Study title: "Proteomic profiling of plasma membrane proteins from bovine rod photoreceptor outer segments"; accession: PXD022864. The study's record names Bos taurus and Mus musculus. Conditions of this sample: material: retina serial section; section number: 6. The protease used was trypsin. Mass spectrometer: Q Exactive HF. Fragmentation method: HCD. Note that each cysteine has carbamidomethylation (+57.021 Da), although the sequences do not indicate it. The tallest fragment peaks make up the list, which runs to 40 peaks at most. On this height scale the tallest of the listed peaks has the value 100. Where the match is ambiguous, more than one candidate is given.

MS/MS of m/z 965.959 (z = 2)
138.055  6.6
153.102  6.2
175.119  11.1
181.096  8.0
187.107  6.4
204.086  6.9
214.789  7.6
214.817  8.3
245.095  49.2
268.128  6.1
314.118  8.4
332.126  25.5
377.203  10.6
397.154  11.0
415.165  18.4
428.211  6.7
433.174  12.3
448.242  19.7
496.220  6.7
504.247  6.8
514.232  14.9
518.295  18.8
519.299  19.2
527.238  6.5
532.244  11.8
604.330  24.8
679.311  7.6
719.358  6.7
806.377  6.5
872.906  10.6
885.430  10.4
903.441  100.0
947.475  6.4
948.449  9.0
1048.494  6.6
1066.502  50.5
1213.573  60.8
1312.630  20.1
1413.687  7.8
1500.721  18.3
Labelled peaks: y3 (377.203) | y4 (448.242) | y6 (604.330) | y7 (719.358) | y9 (903.441) | y10 (1066.502) | y11 (1213.573) | y12 (1312.630) | y13 (1413.687) | y14 (1500.721) | y16++ (872.906) | b2 (187.107) | y9-H2O (885.430) | y10-H2O (1048.494) | internal PM(ox) (245.095) | internal PM(ox)S-H2O (314.118) | internal PM(ox)S (332.126) | internal PM(ox)ST (433.174) | internal PM(ox)STV (532.244) | internal PM(ox)STVF (679.311)
ID: SVPM(ox)STVFYPSDGVATEK
Probability correct: 99%
Runners-up: none
Matched intensity: 71%
Cleavages seen: 11 of 17
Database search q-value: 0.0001
Order not fixed by the main ion series: S1-V2, P3-M4, P10-S11, G13-V14, T16-K18